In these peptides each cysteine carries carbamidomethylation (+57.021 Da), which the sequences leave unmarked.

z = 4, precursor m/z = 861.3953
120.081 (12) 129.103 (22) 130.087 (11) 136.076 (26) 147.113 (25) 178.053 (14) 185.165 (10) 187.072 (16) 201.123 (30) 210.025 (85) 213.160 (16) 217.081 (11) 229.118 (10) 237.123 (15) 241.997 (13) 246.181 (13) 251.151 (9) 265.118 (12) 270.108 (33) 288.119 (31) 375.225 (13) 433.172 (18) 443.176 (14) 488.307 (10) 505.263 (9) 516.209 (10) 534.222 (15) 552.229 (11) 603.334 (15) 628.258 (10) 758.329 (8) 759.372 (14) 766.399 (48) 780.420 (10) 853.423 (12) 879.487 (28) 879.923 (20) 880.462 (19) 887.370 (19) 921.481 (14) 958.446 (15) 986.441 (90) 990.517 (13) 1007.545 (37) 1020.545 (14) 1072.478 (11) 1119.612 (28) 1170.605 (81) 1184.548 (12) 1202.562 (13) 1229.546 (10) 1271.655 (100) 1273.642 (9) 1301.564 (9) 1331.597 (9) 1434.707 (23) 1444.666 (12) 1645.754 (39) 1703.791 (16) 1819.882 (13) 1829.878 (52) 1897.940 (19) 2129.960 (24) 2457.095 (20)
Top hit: DLEEDREVPTEDGQALSEKFNCDFLEASAK
Conf.: 90%
Lower-ranked matches: none close
PTMs: only the fixed ones
Chemical formula: C145H224N38O57S
Theoretical neutral mass: 3441.5518 Da
Explained intensity: 37%
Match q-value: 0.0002
Neutral mass: 3441.552 Da
Peak annotations:
  120.081 F immonium
  129.103 y1-18
  130.087 y1-17
  147.113 y1
  201.123 a2
  229.118 b2
  270.108 internal EAS-18
  288.119 internal EAS
  443.176 internal PTED
  505.263 y5
  628.258 internal PTEDGQ
  758.329 b6
  879.923 y15^2
  887.370 b7
  958.446 a8
  986.441 b8
  1184.548 b10
  1301.564 y11
  1645.754 y14
  1829.878 y16
  2129.960 y19
  2457.095 y22

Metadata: The sample was taken from Acanthamoeba castellanii str. Neff. Recorded for this sample: strain: Neff; material: purified mature cyst walls. Proteins were subjected to digestion with trypsin.